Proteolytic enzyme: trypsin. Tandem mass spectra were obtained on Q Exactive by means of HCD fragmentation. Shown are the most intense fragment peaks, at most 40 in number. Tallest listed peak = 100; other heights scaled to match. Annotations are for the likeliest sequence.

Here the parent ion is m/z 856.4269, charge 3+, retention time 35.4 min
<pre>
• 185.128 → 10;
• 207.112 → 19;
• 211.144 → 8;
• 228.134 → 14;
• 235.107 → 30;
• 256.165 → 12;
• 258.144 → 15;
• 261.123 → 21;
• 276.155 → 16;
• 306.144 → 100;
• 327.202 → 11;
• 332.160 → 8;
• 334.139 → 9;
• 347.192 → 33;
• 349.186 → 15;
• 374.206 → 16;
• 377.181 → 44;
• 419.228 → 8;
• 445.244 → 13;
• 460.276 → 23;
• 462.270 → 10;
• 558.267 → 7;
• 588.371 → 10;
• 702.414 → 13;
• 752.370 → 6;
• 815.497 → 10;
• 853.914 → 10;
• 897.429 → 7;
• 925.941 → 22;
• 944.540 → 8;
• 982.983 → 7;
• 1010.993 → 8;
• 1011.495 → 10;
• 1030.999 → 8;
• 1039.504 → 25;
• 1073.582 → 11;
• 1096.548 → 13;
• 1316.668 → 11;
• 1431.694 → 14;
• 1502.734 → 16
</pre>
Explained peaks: y2 276.155, y3 347.192, y4 460.276, y5 588.371, y6 702.414, y7 815.497, y8 944.540, y9 1073.582, y11 1316.668, y12 1431.694, y13 1502.734, y15²⁺ 853.914, y16²⁺ 897.429, y17²⁺ 925.941, y19²⁺ 1010.993, y20²⁺ 1039.504, b3 306.144, b4 377.181, y2-H2O 258.144, y20-NH3²⁺ 1030.999, a4 349.186, AL internal 185.128, AY-CO internal 207.112, LN internal 228.134, AY internal 235.107, FAD internal 334.139, AYAL internal 419.228, y19²⁺ iso1 1011.495
Candidate sequences: {"AAYALGGLGSGFADNEEELNKLAEK": "very high, 98%"}
Modified residues: none; Molecular formula: C112H175N29O40; Monoisotopic mass: 2566.2551 Da; Error: +1.5 ppm; Matched intensity: 80%; Backbone bonds with an ion: 18 of 24; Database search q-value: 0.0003